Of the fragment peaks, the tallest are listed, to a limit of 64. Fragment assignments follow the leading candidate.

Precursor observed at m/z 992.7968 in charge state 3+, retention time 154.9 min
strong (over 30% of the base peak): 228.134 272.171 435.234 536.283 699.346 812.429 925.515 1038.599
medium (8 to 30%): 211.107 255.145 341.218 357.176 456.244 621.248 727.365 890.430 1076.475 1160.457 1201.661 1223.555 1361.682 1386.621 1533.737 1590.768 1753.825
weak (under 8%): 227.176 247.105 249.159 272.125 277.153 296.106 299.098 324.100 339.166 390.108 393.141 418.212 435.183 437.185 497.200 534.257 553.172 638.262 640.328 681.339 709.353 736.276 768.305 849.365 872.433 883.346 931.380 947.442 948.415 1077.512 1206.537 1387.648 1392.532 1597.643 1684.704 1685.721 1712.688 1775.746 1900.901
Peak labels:
699.346 → y5
925.515 → y7
812.429 → y6
228.134 → b2
1038.599 → y8
536.283 → y4
435.234 → y3
272.171 → y2
1590.768 → y13
1201.661 → y9
456.244 → b4
890.430 → b8
1223.555 → b11
255.145 → y2-17
1533.737 → y12
727.365 → b7
1386.621 → b12
341.218 → b3
1361.682 → y10
211.107 → b2-17
1753.825 → y14
621.248 → internal PSSYGE
357.176 → internal QID
709.353 → b7-18
227.176 → internal II
249.159 → internal YI-28
296.106 → internal C(cam)Y-28
393.141 → internal YGGD
277.153 → internal YI
640.328 → b6
497.200 → internal YGEF
324.100 → internal C(cam)Y
390.108 → internal GGDC(cam)
437.185 → internal C(cam)YI
418.212 → y3-17
1206.537 → b11-17
1900.901 → y15
272.125 → internal PSS
947.442 → b9
Peptide call: VQIDPSSYGEFYGGDC(cam)YIILYTYPR (secure)
Calculated monoisotopic mass: 2975.3688 Da; Error: -0.1 ppm; Intensity explained: 87%; Backbone bonds with an ion: 20 of 24; Organism: Mus musculus; Precursor neutral mass: 2975.369 Da

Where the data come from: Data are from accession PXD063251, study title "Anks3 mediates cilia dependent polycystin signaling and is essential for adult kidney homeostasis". This one is from Mus musculus. Experimental condition: strain: Pkd1 flox/flox; Pax8rtTA; TetOCre; material: primary kidney cell culture; extract: anti-Anks3 immunoprecipitate, 75 kDa gel band. Proteins were digested with trypsin. The measurements were made on Q Exactive Plus.